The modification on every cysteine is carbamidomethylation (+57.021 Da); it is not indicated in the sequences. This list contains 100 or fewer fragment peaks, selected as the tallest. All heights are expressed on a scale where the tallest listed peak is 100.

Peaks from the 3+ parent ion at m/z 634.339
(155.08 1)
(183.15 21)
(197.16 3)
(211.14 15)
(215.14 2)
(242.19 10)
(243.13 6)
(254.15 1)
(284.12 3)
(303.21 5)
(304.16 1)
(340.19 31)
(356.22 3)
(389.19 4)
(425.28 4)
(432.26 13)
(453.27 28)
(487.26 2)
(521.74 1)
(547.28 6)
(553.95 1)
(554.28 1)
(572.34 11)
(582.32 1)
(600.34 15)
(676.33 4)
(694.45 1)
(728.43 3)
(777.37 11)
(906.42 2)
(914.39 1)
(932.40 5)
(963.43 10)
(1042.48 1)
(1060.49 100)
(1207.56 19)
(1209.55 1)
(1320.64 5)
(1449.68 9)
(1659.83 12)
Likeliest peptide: IKPLELFPGETEDERK, near certain
Elemental formula: C85H137N21O28 | Calculated mass: 1899.9942 Da | Matched intensity: 91% | Backbone bonds with an ion: 12 of 15 | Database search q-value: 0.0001 | Order not shown by the fragments: I1-K2, P3-L4, R15-K16
Fragment annotation: {"y9": 1060.49, "int. PLE": 340.19, "int. PLEL": 453.27, "int. PL-CO": 183.15, "y10": 1207.56, "int. PL": 211.14, "int. PLELF": 600.34, "y3": 432.26, "y14": 1659.83, "y6": 777.37, "y8": 963.43, "b2": 242.19, "y12": 1449.68, "int. LE": 243.13, "y4": 547.28, "y11": 1320.64, "y2": 303.21, "y5": 676.33, "y6²⁺": 389.19, "int. PGE": 284.12, "int. LEL": 356.22, "int. ELFP": 487.26, "y7": 906.42, "int. LE-CO": 215.14, "b6": 694.45, "y9-H2O": 1042.48, "int. PG": 155.08, "y9-H2O²⁺": 521.74, "y14³⁺": 553.95}

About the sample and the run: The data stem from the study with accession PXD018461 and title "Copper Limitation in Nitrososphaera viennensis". Species: Nitrososphaera viennensis EN76. The sample: strain: EN76; material: cells; treatment: copper limitation (TETA chelator); time: 13 days; extract: TRIzol protein extract. Proteolysis was carried out with trypsin. Instrument = Q Exactive Plus. Note that fragments of known charge are reported as if singly charged.